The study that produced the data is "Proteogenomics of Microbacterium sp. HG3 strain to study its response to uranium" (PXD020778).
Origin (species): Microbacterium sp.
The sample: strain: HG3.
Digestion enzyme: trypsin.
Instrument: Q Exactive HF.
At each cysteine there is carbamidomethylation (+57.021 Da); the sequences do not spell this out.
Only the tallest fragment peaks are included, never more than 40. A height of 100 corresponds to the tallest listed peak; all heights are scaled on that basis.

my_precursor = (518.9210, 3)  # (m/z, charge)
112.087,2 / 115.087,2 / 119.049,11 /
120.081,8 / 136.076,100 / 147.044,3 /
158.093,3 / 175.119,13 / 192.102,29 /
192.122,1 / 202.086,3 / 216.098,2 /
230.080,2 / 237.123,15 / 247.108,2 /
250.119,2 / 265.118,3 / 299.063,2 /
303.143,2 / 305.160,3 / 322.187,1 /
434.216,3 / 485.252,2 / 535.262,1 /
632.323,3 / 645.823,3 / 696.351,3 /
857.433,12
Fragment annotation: immonium R-NH3 = 112.087, immonium F = 120.081, immonium Y = 136.076, y1-NH3 = 158.093, y1 = 175.119, int(TN) = 216.098, a2 = 237.123, b2-H2O = 247.108, b2 = 265.118, y2-NH3 = 305.160, y2 = 322.187, int(NYR) = 434.216, y3 = 485.252, int(TNYR) = 535.262, y4 = 632.323, y9^2+ = 645.823, y10^2+ = 696.351, y6 = 857.433
Sequence: YTNYRPQFYFR (prob. 99%)
PTMs: none
Chemical formula: C75H99N19O18
Monoisotopic mass: 1553.7415 Da
Explained intensity: 76%
Backbone bonds with an ion: 7 of 10
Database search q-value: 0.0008
Protein: Elongation factor Tu (tuf, A0ACD4B3X4)
Observed mass: 1553.741 Da
Specificity: one end was not made by the enzyme
Residues whose order the peaks leave open: N3-R5, P6-Q7